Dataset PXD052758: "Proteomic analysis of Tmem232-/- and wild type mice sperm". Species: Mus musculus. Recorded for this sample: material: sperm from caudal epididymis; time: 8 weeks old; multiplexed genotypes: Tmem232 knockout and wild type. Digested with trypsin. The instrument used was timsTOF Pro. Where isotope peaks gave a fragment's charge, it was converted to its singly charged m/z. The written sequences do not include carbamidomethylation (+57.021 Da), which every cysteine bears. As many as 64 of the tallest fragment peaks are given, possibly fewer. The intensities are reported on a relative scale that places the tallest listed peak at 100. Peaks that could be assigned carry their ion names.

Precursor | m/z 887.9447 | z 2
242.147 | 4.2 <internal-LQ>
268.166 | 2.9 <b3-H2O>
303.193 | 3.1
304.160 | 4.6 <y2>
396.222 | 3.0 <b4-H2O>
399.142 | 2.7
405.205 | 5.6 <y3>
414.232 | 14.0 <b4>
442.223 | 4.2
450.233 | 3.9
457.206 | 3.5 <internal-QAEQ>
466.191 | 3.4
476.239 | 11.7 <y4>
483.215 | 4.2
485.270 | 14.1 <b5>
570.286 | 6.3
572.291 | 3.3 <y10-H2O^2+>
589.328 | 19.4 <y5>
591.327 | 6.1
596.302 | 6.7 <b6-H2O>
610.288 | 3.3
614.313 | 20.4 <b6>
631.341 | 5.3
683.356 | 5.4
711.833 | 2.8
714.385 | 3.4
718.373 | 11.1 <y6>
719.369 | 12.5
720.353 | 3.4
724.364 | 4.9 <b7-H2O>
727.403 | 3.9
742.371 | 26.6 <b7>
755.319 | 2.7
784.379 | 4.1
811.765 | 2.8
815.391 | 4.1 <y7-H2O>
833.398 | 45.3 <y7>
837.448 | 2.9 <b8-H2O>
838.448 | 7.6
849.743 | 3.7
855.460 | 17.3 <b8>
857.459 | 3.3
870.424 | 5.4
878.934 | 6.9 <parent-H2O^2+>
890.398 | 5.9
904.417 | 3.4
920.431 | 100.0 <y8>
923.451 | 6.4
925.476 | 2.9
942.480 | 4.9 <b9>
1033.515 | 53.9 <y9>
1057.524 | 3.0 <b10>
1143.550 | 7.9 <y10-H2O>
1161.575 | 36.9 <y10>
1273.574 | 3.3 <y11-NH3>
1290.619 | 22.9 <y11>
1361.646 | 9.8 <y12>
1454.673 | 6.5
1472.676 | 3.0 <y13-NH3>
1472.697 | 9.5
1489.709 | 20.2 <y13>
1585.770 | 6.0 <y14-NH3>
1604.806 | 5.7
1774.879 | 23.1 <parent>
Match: ATLQAEQLSN[Deamidated]ELATER
Reliability: 99%
Modifications: deamidation on N10 | Chemical formula: C73H123N21O30 | Calculated monoisotopic mass: 1773.8745 Da | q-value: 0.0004 | From protein: Myosin-11 (Myh11, O08638) | Position in protein: 1762-1777 | Taxon: Mus musculus | Residues the ladder does not order: A1-L3, E15-R16